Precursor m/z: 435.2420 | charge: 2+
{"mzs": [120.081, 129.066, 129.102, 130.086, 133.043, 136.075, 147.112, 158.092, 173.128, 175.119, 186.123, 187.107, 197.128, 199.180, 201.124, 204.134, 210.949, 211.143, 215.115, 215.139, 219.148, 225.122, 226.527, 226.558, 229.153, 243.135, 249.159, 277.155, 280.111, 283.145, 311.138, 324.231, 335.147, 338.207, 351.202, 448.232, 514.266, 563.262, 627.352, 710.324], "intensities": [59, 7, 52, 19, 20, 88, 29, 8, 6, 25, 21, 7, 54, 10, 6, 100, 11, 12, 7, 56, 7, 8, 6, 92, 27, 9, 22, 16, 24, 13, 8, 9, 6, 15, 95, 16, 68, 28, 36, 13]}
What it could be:
  ELLYFGK (99%)
Formula: C43H64N8O11 | Share of listed intensity explained: 65% | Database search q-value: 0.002 | Taxon: Fervidobacterium pennivorans | Stretches of unproven order: E1-L2
Fragment matches: 120.081 (F immonium); 129.102 (y1-H2O); 130.086 (y1-NH3); 136.075 (Y immonium); 147.112 (y1); 186.123 (y2-H2O); 187.107 (y2-NH3); 204.134 (y2); 215.139 (a2); 225.122 (b2-H2O); 243.135 (b2); 249.159 (internal-LY-CO); 277.155 (internal-LY); 283.145 (internal-YF-CO); 311.138 (internal-YF); 338.207 (b3-H2O); 351.202 (y3); 514.266 (y4); 627.352 (y5)

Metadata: Species of origin: Fervidobacterium pennivorans DSM 9078. The proteins were cleaved with trypsin. The instrument in this experiment was Orbitrap Exploris 480.